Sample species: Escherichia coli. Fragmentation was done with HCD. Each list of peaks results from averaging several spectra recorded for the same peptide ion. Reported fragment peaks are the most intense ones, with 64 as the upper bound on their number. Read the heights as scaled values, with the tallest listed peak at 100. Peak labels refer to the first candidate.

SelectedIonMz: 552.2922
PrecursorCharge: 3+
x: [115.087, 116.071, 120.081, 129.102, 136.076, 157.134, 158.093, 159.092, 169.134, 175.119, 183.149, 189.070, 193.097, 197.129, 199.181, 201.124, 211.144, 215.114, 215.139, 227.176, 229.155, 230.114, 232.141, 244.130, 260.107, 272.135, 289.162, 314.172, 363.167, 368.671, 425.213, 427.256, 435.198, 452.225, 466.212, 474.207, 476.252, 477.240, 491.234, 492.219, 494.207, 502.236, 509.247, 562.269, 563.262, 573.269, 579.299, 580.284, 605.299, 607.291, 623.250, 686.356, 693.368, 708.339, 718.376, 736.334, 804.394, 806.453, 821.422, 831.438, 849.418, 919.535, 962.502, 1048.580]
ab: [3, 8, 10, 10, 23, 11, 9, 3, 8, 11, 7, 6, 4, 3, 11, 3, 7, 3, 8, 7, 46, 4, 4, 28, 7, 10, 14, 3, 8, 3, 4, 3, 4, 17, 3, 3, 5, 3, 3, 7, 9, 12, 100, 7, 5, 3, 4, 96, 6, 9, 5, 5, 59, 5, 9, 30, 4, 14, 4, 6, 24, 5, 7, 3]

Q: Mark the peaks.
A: 136.076 is Imm-Y, 158.093 is y1-NH3, 175.119 is y1, 189.070 is b2, 199.181 is internal LL-CO, 215.114 is y2-NH3, 227.176 is internal LL, 232.141 is y2, 260.107 is b3, 272.135 is y3-NH3, 289.162 is y3, 314.172 is internal AIE, 363.167 is internal GAYA, 427.256 is internal AIEL, 435.198 is y4-NH3, 452.225 is y4, 466.212 is a5, 477.240 is internal YAIE, 492.219 is y5-NH3, 494.207 is b5, 509.247 is y5, 563.262 is y6-NH3, 579.299 is a6, 580.284 is y6, 607.291 is b6, 693.368 is y7, 708.339 is a7, 736.334 is b7, 806.453 is y8, 821.422 is a8, 849.418 is b8, 919.535 is y9, 962.502 is b9, 1048.580 is y10

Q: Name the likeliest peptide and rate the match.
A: MGAYAIELLLAGYGGR (99%)

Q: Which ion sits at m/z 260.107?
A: m/z 260.107 corresponds to b3, i.e. the first 3 residues (MGA), charge 1+.

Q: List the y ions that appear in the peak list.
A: y1, y2, y3, y4, y5, y6, y7, y8, y9 and y10.

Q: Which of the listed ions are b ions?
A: b2, b3, b5, b6, b7, b8 and b9.